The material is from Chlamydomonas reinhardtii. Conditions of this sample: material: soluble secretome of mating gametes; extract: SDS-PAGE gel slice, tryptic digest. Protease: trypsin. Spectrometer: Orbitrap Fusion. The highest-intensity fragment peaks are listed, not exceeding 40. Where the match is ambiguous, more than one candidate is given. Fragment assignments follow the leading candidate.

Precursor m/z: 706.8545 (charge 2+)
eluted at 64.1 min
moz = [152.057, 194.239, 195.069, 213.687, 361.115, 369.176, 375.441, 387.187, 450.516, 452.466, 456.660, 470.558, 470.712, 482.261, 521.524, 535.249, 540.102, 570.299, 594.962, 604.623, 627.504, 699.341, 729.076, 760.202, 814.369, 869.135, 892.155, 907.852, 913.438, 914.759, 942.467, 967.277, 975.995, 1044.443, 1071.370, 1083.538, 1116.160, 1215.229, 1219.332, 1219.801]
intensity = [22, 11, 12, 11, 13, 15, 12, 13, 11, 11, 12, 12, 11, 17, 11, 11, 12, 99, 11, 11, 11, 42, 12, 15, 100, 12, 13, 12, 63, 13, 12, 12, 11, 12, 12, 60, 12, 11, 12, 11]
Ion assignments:
570.30	y6+
699.34	y7+
814.37	y8+
913.44	y9+
1083.54	y11+
387.19	b4+
369.18	b4-H2O+
482.26	b5-H2O+
What it could be: {"ESLGLVDEPGPSGR": "90%"}
PTMs: none | Chemical formula: C59H97N17O23 | Mass error: +0.1 ppm | Share of listed intensity explained: 51% | Bond coverage: 6 of 13 | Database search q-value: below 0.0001 | Protein: RBR-type E3 ubiquitin transferase (CHLRE_16g682350v5, A0A2K3CUZ4) | Position in protein: 109-122 | Protein's organism: Chlamydomonas reinhardtii | Observed mass: 1411.694 Da